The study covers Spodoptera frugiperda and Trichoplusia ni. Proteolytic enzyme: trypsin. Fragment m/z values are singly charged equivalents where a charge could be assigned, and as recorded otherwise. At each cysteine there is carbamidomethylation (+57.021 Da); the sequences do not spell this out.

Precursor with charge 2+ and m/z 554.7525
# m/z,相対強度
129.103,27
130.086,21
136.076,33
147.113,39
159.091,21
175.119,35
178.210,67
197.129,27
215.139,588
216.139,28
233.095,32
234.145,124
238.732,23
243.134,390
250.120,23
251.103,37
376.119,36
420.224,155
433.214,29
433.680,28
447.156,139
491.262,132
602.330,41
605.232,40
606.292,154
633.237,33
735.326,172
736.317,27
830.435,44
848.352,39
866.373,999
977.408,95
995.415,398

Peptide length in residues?
A total of 9 residues.

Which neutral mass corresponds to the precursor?
It is 1107.490 Da, since (m/z − 1.00728) × 2 gives that value.

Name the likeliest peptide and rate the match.
LEMEDAWSK (prob. 0.99)

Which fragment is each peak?
y1 147.113 | y2 234.145 | y3 420.224 | y4 491.262 | y5 606.292 | y6 735.326 | y7 866.373 | y8 995.415 | b2 243.134 | y1-18 129.103 | y1-17 130.086 | y8-18 977.408 | a2 215.139 | int(MED) 376.119 | int(MEDA) 447.156 | imm(W) 159.091

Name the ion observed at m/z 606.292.
The peak at m/z 606.292 belongs to y5, i.e. the last 5 residues (DAWSK), charge 1+.